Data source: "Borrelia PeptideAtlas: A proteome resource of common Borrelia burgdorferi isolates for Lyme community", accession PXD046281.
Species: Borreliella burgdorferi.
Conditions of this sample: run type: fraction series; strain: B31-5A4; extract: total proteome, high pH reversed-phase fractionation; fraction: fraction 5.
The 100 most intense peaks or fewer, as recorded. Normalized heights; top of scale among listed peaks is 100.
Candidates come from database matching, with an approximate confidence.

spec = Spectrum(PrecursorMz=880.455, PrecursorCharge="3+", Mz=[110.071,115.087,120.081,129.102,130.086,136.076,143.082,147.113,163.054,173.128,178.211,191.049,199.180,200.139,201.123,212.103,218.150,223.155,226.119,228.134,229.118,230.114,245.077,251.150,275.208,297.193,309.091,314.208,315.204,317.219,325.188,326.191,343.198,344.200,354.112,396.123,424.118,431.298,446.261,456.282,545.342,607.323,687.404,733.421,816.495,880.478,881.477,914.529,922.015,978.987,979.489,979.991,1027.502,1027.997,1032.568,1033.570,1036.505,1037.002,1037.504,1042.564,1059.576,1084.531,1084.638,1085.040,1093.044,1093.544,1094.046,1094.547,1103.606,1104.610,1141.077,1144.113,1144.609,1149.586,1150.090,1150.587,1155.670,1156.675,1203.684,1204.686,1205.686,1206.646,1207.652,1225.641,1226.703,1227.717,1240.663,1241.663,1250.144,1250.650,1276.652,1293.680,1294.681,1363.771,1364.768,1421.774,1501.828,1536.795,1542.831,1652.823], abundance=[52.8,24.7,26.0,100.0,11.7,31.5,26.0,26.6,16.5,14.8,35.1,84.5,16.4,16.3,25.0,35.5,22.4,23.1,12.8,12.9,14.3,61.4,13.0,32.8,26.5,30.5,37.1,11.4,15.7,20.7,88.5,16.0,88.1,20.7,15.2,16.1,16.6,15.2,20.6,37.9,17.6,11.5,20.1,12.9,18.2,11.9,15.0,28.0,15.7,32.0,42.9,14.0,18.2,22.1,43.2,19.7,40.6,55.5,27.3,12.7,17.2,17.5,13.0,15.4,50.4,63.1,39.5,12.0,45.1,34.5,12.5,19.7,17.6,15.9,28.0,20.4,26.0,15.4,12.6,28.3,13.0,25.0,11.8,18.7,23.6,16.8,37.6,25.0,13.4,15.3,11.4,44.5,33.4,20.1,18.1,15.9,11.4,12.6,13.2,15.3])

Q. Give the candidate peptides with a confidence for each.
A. (ac)-VSLIIDGTFDDKSFNESALNGVKK
Confidence in the match: 0.99
Next best: n/a

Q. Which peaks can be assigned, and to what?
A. F immonium = 120.081, y1-H2O = 129.102, y1-NH3 = 130.086, y1 = 147.113, a2 = 201.123, b2 = 229.118, y2 = 275.208, a3 = 314.208, y4 = 431.298, y5 = 545.342, y8 = 816.495, y18++ = 978.987, y18++ 13C = 979.489, y18++ 13C2 = 979.991, y19-H2O++ = 1027.502, y19-H2O++ 13C = 1027.997, y19++ = 1036.505, y19++ 13C = 1037.002, y19++ 13C2 = 1037.504, y10 = 1059.576, y20-NH3++ = 1084.531, y20-NH3++ 13C = 1085.040, y20++ = 1093.044, y20++ 13C = 1093.544, y20++ 13C2 = 1094.046, y20++ 13C3 = 1094.547, y21-NH3++ = 1141.077, y21++ = 1149.586, y21++ 13C = 1150.090, y21++ 13C2 = 1150.587, y11 = 1206.646, y11 13C = 1207.652, y12-NH3 = 1276.652, y12 = 1293.680, y12 13C = 1294.681, y13 = 1421.774, y14 = 1536.795

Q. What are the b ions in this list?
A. b2.

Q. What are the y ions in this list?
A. y1, y2, y4, y5, y8, y10, y11, y12, y13, y14, y18, y19, y20 and y21.

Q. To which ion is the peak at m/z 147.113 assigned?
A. The signal at m/z 147.113 is annotated y1: the last residue (K), charge 1+.